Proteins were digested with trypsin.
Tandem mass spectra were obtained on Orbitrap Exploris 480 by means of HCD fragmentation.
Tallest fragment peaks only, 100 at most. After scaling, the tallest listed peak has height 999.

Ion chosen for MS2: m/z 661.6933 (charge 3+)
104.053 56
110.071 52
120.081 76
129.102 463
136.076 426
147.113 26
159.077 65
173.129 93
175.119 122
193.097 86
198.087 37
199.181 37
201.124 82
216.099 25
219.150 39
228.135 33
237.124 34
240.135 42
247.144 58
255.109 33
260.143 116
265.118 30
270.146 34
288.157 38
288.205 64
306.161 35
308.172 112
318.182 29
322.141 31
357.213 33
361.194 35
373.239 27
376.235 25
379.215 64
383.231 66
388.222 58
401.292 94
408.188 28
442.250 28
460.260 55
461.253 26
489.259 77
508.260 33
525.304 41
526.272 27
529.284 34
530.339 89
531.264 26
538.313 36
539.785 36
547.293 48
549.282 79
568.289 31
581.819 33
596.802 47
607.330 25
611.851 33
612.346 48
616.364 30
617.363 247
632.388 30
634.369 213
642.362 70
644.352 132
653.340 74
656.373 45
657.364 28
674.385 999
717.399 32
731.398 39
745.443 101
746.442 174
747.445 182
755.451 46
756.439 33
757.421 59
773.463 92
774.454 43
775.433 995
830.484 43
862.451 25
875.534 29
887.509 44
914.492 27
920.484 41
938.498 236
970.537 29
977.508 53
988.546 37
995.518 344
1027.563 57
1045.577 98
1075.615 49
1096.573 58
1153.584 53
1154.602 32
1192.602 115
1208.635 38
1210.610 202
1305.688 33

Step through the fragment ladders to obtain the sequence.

Taking the precursor at m/z 661.6933 with its charge of 3+, we get a neutral mass of 1982.058 Da.

y series, C-terminal residue first, counted from water plus a proton (19.018):
y1 175.119: +156.101 = R
y2 288.205: +113.086 = L/I
y3 401.292: +113.087 = L/I
y4 530.339: +129.047 = E
y5 617.363: +87.024 = S
y6 674.385: +57.022 = G
y7 775.433: +101.048 = T
y8 938.498: +163.065 = Y
y9 995.518: +57.020 = G
y10 1096.573: +101.055 = T
y11 1153.584: +57.011 = G
y12 1210.610: +57.026 = G
What is left from the last y ion to MH+: 772.46 = a stretch of undetermined residues

b series, read from the N-terminus, starting from a proton (1.007):
b2 260.143: +259.136 = a gap that could be K + M
b3 361.194: +101.051 = T
b4 460.260: +99.066 = V
b5 547.293: +87.033 = S
b7 773.463: +226.170 = a mass that would fit L/I + L/I
b8 830.484: +57.021 = G
b9 887.509: +57.025 = G
b10 988.546: +101.037 = T
b11 1045.577: +57.031 = G
b12 1208.635: +163.058 = Y

Combined: [259.136 Da]TVS[226.170 Da]GGTGYTGSELLR. These steps give only the mass of each gap. L stands for leucine or isoleucine, which have the same mass.

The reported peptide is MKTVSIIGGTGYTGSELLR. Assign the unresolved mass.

- MK: calculated 259.135, observed 259.136
- II: calculated 226.168, observed 226.170
The peptide's calculated mass is 1982.051 Da.

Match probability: 95%
Labelled peaks: [(674.385, "y6"), (775.433, "y7"), (136.076, "Y immonium"), (995.518, "y9"), (617.363, "y5"), (938.498, "y8"), (1210.610, "y12"), (175.119, "y1"), (260.143, "b2"), (1192.602, "y12-H2O"), (1045.577, "b11"), (401.292, "y3"), (173.129, "int(TV-CO)"), (773.463, "b7"), (530.339, "y4"), (201.124, "int(TV)"), (489.259, "y9-H2O(2+)"), (653.340, "y13-H2O(2+)"), (642.362, "b6-H2O"), (159.077, "int(GT)"), (379.215, "y7-H2O(2+)"), (288.205, "y2"), (757.421, "y7-H2O"), (1096.573, "y10"), (388.222, "y7(2+)"), (1027.563, "b11-H2O"), (104.053, "M immonium"), (460.260, "b4"), (1153.584, "y11"), (977.508, "y9-H2O"), (547.293, "b5"), (596.802, "y12-H2O(2+)"), (755.451, "b7-H2O"), (656.373, "y6-H2O"), (887.509, "b9"), (830.484, "b8"), (920.484, "y8-H2O"), (1208.635, "b12"), (288.157, "int(TVS)"), (988.546, "b10"), (198.087, "int(GGT-H2O)"), (539.785, "y10-H2O(2+)"), (361.194, "b3"), (237.124, "int(YT-CO)"), (270.146, "int(TVS-H2O)"), (529.284, "b5-H2O"), (1305.688, "y13-H2O"), (228.135, "int(IGG)"), (756.439, "b7-NH3"), (568.289, "y11-H2O(2+)"), (322.141, "int(TGY)"), (265.118, "int(YT)"), (970.537, "b10-H2O"), (657.364, "y6-NH3"), (442.250, "b4-H2O"), (216.099, "int(GGT)")]